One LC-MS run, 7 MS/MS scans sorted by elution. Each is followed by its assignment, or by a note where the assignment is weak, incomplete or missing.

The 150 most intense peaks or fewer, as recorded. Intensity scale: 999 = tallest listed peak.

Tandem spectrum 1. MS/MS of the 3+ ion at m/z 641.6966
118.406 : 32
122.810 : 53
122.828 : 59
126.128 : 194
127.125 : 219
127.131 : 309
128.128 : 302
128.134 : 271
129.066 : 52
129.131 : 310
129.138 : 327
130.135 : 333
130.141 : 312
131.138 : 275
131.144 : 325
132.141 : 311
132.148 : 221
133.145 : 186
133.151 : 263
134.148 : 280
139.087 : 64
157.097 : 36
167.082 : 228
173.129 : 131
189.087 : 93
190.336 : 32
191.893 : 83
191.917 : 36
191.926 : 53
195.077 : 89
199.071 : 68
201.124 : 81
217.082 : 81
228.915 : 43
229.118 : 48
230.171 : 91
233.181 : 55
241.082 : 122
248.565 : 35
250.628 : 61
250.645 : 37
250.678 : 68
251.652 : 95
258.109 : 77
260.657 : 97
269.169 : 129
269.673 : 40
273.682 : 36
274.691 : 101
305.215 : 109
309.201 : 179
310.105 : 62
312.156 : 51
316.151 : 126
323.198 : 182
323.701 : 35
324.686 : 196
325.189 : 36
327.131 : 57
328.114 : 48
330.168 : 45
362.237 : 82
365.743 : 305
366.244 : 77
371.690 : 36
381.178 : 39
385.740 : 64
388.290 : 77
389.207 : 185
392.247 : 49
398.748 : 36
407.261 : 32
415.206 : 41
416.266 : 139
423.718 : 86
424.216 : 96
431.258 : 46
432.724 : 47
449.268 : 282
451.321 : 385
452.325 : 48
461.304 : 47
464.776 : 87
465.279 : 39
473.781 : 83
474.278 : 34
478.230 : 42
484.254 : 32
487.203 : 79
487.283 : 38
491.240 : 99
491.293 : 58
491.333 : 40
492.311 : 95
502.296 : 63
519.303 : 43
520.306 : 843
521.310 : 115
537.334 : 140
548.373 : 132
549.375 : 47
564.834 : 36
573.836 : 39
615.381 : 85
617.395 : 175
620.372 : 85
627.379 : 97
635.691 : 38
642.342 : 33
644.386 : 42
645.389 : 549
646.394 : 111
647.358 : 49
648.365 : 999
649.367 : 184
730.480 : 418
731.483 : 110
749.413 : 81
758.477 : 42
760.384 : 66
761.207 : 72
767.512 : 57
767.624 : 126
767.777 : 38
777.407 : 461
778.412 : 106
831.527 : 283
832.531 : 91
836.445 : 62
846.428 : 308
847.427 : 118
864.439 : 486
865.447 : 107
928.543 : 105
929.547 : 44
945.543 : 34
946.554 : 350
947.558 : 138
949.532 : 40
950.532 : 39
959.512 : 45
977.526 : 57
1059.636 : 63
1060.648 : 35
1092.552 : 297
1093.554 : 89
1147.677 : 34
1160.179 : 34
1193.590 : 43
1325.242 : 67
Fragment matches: y1 451.32, y2 548.37, y2(2+) 274.69, y3 617.40, y3(2+) 309.20, y4 730.48, y4(2+) 365.74, y5 831.53, y5(2+) 416.27, y6 946.55, y6(2+) 473.78, y7 1059.64, y8(2+) 573.84, b1 362.24, b2 449.27, b3 520.31, b4 648.37, b5 777.41, b6 864.44, b7 977.53, b8 1092.55, b9 1193.59, y5-18(2+) 407.26, y6-18 928.54, y6-18(2+) 464.78, y8-18(2+) 564.83, b2-18 431.26, b3-18 502.30, b5-17 760.38, b6-18 846.43, b7-18 959.51, a3 492.31, a4 620.37, a5 749.41, a6 836.45, a7 949.53, precursor-18(3+) 635.69, int S[Dehydrated]P-28 139.09, int S[Dehydrated]P 167.08, int SL-28 173.13, int ES-28 189.09, int ES-18 199.07, int SL 201.12, int ES 217.08, int LD 229.12, int QE 258.11, int ESL-18 312.16, int SLD 316.15, int ESL 330.17, whole tag 305.22, reporter 126.13, reporter 127.13, reporter 127.13, reporter 128.13, reporter 128.13, reporter 129.13, reporter 129.14, reporter 130.14, reporter 130.14, reporter 131.14, reporter 131.14, reporter 132.14, reporter 132.15, reporter 133.15, reporter 133.15, reporter 134.15, y4(2+)+i 366.24, y1+i 452.33, y6-18(2+)+i 465.28, b3+i 521.31, y2+i 549.38, b4+i 649.37, y4+i 731.48, b5+i 778.41, y5+i 832.53, b6-18+i 847.43, b6+i 865.45, y6-18+i 929.55, y6+i 947.56, a7+i 950.53, y7+i 1060.65, b8+i 1093.55
Putative peptide: [TMTpro]-GSAQESLDTIS[Dehydrated]PK[TMTpro]
Confidence: 90%

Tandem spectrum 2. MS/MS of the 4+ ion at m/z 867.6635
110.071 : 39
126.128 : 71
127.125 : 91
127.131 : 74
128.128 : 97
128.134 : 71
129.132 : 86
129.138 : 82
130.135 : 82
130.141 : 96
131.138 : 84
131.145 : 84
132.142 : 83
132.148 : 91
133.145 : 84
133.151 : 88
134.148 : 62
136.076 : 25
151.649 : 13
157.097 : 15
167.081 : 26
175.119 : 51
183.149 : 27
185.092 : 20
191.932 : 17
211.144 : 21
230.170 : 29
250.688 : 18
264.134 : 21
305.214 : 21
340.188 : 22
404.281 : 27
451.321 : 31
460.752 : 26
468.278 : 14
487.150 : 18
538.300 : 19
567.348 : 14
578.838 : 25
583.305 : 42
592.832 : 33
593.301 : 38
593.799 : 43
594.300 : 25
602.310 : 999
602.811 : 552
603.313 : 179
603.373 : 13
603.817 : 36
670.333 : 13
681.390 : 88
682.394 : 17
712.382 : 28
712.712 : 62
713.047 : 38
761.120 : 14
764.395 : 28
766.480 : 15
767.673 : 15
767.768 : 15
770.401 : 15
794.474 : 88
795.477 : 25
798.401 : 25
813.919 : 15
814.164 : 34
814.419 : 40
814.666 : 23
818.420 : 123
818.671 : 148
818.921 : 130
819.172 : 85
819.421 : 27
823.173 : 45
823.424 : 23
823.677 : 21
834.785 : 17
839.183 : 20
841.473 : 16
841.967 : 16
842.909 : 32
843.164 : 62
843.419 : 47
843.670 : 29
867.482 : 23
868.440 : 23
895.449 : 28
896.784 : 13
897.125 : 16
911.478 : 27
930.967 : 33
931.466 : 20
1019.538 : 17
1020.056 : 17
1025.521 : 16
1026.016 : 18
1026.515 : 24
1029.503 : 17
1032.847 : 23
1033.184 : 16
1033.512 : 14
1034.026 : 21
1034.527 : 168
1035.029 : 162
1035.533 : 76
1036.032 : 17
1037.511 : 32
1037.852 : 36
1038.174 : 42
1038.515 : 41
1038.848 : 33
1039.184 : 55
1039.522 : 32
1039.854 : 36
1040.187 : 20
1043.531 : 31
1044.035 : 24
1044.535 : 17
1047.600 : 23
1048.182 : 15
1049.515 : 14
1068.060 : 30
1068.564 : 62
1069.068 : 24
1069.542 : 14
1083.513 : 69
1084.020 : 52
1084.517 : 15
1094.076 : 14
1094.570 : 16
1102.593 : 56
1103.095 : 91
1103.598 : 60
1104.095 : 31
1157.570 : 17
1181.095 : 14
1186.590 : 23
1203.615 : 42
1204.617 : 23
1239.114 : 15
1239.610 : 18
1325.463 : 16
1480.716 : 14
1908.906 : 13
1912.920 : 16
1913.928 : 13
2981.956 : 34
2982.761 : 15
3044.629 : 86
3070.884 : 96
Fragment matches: y1 175.12, y4 538.30, y6 764.40, y7(2+) 460.75, y10 1203.62, y10(2+) 602.31, b1 468.28, b2 583.31, b3 670.33, b4 798.40, b5 911.48, y10-17 1186.59, y10-18(2+) 593.30, y10-17(2+) 593.80, b13-98(2+) 1083.51, a4 770.40, precursor-98(4+) 842.91, imm Y 136.08, whole tag 305.21, reporter 126.13, reporter 127.13, reporter 127.13, reporter 128.13, reporter 128.13, reporter 129.13, reporter 129.14, reporter 130.14, reporter 130.14, reporter 131.14, reporter 131.15, reporter 132.14, reporter 132.15, reporter 133.15, reporter 133.15, reporter 134.15, y10-17(2+)+i 594.30, y10(2+)+i 602.81, y10(2+)+2i 603.31, y10(2+)+3i 603.82, precursor-98(4+)+i 843.16, precursor-98(4+)+2i 843.42, precursor-98(4+)+3i 843.67, b13-98(2+)+i 1084.02, b13-98(2+)+2i 1084.52, y10+i 1204.62
Putative peptide: [TMTpro]-YDSQLS[Phospho]S[Phospho]NEEK[TMTpro]VDPGERPESYLR as its M+1 isotope
Confidence: 85%
Also possible: anything else (15%)

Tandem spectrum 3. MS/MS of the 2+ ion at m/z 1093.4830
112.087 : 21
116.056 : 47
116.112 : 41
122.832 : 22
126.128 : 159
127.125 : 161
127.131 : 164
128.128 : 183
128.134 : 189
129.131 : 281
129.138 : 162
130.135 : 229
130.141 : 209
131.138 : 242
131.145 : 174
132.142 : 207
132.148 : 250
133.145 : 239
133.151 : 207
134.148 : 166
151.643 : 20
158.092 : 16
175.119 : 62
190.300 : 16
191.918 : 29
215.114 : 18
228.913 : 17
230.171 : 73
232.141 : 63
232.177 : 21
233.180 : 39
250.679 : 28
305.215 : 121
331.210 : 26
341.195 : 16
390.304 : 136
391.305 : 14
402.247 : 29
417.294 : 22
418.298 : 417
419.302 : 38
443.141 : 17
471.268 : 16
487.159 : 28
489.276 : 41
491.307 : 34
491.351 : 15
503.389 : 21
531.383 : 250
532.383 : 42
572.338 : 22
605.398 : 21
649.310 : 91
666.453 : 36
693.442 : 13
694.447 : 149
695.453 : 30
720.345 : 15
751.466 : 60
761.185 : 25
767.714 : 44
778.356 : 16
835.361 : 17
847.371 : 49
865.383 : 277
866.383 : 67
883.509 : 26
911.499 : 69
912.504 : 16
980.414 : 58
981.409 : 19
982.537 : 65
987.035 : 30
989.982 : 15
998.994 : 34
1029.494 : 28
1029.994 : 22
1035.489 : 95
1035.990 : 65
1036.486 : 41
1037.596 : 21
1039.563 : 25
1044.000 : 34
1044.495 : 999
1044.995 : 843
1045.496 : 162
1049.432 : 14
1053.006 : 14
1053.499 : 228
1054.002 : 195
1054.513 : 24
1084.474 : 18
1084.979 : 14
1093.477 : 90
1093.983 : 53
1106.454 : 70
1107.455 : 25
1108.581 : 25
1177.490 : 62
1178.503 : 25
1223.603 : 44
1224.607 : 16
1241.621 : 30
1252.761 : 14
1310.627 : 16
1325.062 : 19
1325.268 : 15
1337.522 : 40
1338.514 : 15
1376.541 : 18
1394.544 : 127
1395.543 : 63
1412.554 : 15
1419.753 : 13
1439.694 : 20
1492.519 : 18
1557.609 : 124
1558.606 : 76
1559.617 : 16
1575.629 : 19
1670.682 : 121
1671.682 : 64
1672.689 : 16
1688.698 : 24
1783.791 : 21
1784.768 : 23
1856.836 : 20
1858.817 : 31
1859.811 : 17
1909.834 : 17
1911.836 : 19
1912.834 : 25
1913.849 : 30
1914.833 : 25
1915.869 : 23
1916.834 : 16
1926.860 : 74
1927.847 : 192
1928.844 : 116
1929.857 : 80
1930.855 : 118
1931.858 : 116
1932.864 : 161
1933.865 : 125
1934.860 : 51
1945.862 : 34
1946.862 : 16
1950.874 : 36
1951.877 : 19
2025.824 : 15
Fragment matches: y1 175.12, y2 232.14, y3 331.21, y4 402.25, y5 489.28, y6 649.31, y7 778.36, y8 865.38, y9 980.41, y14 1492.52, b1 418.30, b2 531.38, b3 694.45, b4 751.47, b5 911.50, b6 982.54, b7 1039.56, y1-17 158.09, y2-17 215.11, y5-18 471.27, y8-18 847.37, y10-98 1049.43, y11-98 1106.45, y12-98 1177.49, y13-98 1337.52, y14-98 1394.54, y15-98 1557.61, y16-98 1670.68, b8-98 1108.58, b9-98 1223.60, b10-98 1310.63, b11-98 1439.69, b15-98 1856.84, a1 390.30, a2 503.39, a3 666.45, a5 883.51, precursor-98(2+) 1044.50, precursor-18(2+) 1084.47, precursor(2+) 1093.48, imm R-17 112.09, whole tag 305.22, reporter 126.13, reporter 127.13, reporter 127.13, reporter 128.13, reporter 128.13, reporter 129.13, reporter 129.14, reporter 130.14, reporter 130.14, reporter 131.14, reporter 131.15, reporter 132.14, reporter 132.15, reporter 133.15, reporter 133.15, reporter 134.15, a1+i 391.31, b1+i 419.30, b2+i 532.38, b3+i 695.45, y8+i 866.38, b5+i 912.50, y9+i 981.41, precursor-98(2+)+i 1045.00, precursor-98(2+)+2i 1045.50, precursor-18(2+)+i 1084.98, precursor(2+)+i 1093.98, y11-98+i 1107.46, y12-98+i 1178.50, b9-98+i 1224.61, y13-98+i 1338.51, y14-98+i 1395.54, y15-98+i 1558.61, y15-98+2i 1559.62, y16-98+i 1671.68, y16-98+2i 1672.69
Putative peptide: [TMTpro]-LLYGC[Carbamidomethyl]AGS[Phospho]DSEC[Carbamidomethyl]SAVGR
Confidence: 98%

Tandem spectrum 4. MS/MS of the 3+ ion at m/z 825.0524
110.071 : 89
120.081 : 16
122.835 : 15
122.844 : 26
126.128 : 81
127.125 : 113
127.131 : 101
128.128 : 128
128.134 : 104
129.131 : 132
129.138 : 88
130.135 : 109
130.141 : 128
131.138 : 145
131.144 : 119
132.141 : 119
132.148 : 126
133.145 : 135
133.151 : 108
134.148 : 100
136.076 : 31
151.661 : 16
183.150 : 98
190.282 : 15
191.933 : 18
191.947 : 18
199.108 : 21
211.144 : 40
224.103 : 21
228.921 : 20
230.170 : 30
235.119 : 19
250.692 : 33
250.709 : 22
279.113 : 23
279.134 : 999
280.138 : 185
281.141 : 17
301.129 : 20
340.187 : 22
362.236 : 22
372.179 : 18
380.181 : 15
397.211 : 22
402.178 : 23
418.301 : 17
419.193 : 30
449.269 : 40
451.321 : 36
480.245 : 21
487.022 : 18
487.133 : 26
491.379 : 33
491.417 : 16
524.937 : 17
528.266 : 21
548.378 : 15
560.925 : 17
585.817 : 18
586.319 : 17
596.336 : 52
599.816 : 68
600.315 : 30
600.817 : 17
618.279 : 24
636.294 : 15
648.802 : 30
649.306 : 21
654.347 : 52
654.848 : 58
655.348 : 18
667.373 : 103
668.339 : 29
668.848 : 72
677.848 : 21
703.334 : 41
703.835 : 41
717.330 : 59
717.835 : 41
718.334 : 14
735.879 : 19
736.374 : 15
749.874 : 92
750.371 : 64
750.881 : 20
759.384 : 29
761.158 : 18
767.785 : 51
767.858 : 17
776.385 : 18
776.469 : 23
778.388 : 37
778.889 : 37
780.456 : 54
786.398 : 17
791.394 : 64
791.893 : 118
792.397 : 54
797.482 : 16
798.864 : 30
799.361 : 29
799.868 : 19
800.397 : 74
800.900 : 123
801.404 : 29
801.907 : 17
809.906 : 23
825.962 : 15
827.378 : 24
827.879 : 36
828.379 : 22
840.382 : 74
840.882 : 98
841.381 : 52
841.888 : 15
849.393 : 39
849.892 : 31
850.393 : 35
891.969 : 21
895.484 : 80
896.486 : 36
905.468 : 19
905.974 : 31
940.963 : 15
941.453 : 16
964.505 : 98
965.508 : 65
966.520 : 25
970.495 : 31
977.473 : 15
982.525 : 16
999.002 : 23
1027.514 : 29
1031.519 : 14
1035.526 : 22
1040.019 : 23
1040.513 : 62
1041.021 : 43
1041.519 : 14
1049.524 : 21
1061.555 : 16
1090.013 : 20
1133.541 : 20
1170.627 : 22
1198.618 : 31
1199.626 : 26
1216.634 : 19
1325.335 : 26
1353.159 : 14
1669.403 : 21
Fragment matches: y2 279.13, y3 380.18, y7 776.39, b1 362.24, b2 449.27, b3 596.34, b4 667.37, b5 780.46, b6 895.48, b9(2+) 648.80, b10(2+) 717.33, b11(2+) 798.86, b12(2+) 849.39, y4-18 419.19, b7-98 964.51, b8-98 1061.56, b9-98 1198.62, b9-98(2+) 599.82, b10-98(2+) 668.34, b11-98(2+) 749.87, b12-98(2+) 800.40, b12-18(2+) 840.38, b14-98(2+) 905.47, int PI-28 183.15, int TP 199.11, int PI 211.14, int PH 235.12, int HY 301.13, int PIE 340.19, int PHH 372.18, int PIEG 397.21, int HYT 402.18, imm H 110.07, imm F 120.08, imm Y 136.08, reporter 126.13, reporter 127.13, reporter 127.13, reporter 128.13, reporter 128.13, reporter 129.13, reporter 129.14, reporter 130.14, reporter 130.14, reporter 131.14, reporter 131.14, reporter 132.14, reporter 132.15, reporter 133.15, reporter 133.15, reporter 134.15, y2+i 280.14, y2+2i 281.14, b9-98(2+)+i 600.32, b9-98(2+)+2i 600.82, b9(2+)+i 649.31, b10(2+)+i 717.84, b10(2+)+2i 718.33, b11-98(2+)+i 750.37, b11(2+)+i 799.36, b11(2+)+2i 799.87, b12-98(2+)+i 800.90, b12-98(2+)+2i 801.40, b12-98(2+)+3i 801.91, b12-18(2+)+i 840.88, b12-18(2+)+2i 841.38, b12-18(2+)+3i 841.89, b12(2+)+i 849.89, b12(2+)+2i 850.39, b6+i 896.49, b14-98(2+)+i 905.97, b7-98+i 965.51, b9-98+i 1199.63
Putative peptide: [TMTpro]-GSFALDS[Phospho]PHHYTPIEGTPY
Confidence: 99%

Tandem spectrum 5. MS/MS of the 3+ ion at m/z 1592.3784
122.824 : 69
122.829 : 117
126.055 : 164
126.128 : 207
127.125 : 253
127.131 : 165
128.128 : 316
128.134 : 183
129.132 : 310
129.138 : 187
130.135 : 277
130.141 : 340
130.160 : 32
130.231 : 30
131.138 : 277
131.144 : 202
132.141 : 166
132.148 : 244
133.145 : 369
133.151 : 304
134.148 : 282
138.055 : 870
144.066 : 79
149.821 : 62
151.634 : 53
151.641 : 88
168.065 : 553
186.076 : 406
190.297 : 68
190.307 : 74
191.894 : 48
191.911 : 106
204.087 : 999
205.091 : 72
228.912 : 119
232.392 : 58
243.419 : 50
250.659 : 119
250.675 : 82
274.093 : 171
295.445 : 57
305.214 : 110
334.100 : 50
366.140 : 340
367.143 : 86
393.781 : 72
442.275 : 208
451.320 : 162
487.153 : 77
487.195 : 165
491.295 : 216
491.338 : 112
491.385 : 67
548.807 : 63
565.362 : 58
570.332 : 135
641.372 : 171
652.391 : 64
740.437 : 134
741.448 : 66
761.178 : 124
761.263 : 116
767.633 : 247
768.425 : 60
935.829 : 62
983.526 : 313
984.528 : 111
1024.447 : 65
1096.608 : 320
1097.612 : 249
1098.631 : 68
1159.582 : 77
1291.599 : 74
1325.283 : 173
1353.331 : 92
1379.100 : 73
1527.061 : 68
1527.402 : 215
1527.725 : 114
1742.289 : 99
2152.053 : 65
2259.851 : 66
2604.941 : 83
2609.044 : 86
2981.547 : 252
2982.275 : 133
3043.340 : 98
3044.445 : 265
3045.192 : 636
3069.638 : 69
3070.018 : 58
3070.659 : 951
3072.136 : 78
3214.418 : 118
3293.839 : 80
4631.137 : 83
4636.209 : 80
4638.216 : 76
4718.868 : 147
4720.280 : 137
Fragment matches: no ion series assigned
Putative peptide: no reliable match

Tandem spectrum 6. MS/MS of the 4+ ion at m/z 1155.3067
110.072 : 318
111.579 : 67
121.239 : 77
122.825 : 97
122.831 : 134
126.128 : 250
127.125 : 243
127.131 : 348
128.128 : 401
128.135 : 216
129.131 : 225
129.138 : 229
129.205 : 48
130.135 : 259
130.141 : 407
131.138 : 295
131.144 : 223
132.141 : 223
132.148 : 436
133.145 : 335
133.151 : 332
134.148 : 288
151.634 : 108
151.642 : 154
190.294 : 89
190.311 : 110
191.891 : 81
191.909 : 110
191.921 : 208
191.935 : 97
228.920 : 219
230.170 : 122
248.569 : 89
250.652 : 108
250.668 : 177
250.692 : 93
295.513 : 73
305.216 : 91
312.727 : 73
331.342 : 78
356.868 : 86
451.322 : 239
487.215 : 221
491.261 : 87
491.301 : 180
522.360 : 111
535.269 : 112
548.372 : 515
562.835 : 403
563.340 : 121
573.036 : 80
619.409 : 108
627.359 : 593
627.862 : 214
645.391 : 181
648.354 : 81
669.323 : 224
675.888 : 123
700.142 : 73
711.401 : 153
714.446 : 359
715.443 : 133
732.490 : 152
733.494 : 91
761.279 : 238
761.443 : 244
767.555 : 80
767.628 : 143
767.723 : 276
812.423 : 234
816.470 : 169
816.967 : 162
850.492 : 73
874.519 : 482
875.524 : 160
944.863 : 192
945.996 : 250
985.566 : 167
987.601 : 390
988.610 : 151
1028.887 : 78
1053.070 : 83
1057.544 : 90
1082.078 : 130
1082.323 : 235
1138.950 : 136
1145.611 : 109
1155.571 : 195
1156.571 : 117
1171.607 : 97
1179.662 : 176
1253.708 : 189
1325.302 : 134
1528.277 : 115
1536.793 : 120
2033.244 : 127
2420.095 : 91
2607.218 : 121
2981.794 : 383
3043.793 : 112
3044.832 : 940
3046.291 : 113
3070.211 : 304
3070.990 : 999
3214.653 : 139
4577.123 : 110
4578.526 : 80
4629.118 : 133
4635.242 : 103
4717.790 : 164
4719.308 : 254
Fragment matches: y1 451.32, y2 548.37, y4 812.42, b2 535.27, b3 648.35, b4 761.44, b5 874.52, b6 987.60, b7(2+) 562.84, b8 1253.71, b8(2+) 627.36, b9(2+) 675.89, b10(2+) 711.40, b12(2+) 816.47, y4-98 714.45, y7-98 985.57, imm H 110.07, whole tag 305.22, reporter 126.13, reporter 127.13, reporter 127.13, reporter 128.13, reporter 128.14, reporter 129.13, reporter 129.14, reporter 130.14, reporter 130.14, reporter 131.14, reporter 131.14, reporter 132.14, reporter 132.15, reporter 133.15, reporter 133.15, reporter 134.15, b7(2+)+i 563.34, b8(2+)+i 627.86, b12(2+)+i 816.97, b5+i 875.52, b6+i 988.61
Putative peptide: [TMTpro]-DDILIIHEPAPLPGPVK[TMTpro]DHT[Phospho]T[Phospho]PS[Phospho]ENGDVPS[Phospho]PK[TMTpro]
Confidence: 80%
Also possible: anything else (20%)

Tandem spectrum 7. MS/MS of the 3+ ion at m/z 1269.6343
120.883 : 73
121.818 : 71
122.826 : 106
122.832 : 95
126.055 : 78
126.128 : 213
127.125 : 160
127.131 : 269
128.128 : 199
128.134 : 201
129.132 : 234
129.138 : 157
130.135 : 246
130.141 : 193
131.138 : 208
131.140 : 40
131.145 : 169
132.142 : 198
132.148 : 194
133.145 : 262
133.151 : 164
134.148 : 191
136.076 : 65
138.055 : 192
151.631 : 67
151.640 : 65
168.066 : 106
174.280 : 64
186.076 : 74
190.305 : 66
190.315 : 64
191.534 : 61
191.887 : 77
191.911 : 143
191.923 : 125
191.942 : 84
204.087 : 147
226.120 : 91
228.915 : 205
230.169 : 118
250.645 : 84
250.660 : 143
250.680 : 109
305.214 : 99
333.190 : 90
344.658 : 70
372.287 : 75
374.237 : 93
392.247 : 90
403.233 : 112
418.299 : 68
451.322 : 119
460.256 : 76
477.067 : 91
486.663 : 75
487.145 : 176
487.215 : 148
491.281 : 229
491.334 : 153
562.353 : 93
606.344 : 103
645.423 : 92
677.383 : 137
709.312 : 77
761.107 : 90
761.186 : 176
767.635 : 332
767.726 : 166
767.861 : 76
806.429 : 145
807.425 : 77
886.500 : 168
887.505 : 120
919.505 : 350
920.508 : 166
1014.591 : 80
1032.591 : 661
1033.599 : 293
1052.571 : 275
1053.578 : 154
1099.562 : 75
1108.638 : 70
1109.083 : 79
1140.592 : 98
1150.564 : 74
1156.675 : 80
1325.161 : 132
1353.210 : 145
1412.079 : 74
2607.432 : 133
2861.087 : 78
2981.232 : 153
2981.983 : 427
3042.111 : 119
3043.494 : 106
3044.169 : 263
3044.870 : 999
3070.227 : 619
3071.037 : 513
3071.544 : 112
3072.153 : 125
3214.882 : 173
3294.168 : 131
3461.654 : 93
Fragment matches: y3 333.19, y8 886.50, y10 1150.56, b1 392.25, b3 562.35, b4 677.38, b5 806.43, b6 919.51, b7 1032.59, y10-98 1052.57, b7-18 1014.59, imm Y 136.08, whole tag 305.21, reporter 126.13, reporter 127.13, reporter 127.13, reporter 128.13, reporter 128.13, reporter 129.13, reporter 129.14, reporter 130.14, reporter 130.14, reporter 131.14, reporter 131.14, reporter 131.15, reporter 132.14, reporter 132.15, reporter 133.15, reporter 133.15, reporter 134.15, y8+i 887.51, b6+i 920.51, b7+i 1033.60, y10-98+i 1053.58
Putative peptide: [TMTpro]-SLGDELLPLGYAEPEPQEGASAGAPS[Phospho]PTLELASR
Confidence: 90%

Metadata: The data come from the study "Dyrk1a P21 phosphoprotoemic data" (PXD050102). The sample was sourced from Mus musculus. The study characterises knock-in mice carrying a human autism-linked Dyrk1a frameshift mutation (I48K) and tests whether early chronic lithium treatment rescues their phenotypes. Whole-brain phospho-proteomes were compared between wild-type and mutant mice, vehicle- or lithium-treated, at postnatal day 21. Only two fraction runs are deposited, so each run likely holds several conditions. The sample: material: whole brain; time: postnatal day 21; extract: phosphopeptide immunoaffinity enrichment. Peptides were generated by digestion with trypsin. Which instrument and fragmentation? Orbitrap Fusion and HCD.